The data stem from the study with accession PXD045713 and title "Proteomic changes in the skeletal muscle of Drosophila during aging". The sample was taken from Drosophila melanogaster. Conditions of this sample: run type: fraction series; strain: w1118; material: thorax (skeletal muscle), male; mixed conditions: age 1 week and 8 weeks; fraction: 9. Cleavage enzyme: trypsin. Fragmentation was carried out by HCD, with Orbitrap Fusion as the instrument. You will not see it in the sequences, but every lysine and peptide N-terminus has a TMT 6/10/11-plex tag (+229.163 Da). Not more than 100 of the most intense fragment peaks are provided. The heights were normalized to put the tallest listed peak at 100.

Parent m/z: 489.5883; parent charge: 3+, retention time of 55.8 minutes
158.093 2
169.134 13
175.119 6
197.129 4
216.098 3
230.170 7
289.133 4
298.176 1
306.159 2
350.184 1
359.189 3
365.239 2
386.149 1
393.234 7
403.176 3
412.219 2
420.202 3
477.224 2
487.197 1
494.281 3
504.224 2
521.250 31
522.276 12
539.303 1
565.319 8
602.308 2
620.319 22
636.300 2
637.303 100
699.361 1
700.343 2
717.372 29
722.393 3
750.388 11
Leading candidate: YEDIPVTNMR, almost certain
Monoisotopic mass: 1465.7438 Da
Mass error: -0.5 ppm
Share of listed intensity explained: 95%
Backbone bonds with an ion: 9 of 9
Protein: dihydrolipoyllysine-residue acetyltransferase (Dlat, Q9VM14)
Residues: 283-292
Organism: Drosophila melanogaster
Neutral mass: 1465.743 Da
Assignments:
637.303 → b3
521.250 → y4
717.372 → y6
620.319 → y5
169.134 → int(PV-CO)
522.276 → b2
750.388 → b4
393.234 → b1
230.170 → intact tag
175.119 → y1
289.133 → y2-NH3
197.129 → int(PV)
420.202 → y3
359.189 → y6^2
216.098 → int(TN)
494.281 → a2
403.176 → y3-NH3
722.393 → a4
365.239 → a1
504.224 → y4-NH3
602.308 → y5-H2O
700.343 → y6-NH3
306.159 → y2
158.093 → y1-NH3
412.219 → int(PVTN)
298.176 → int(PVT)
699.361 → y6-H2O
350.184 → y6-H2O^2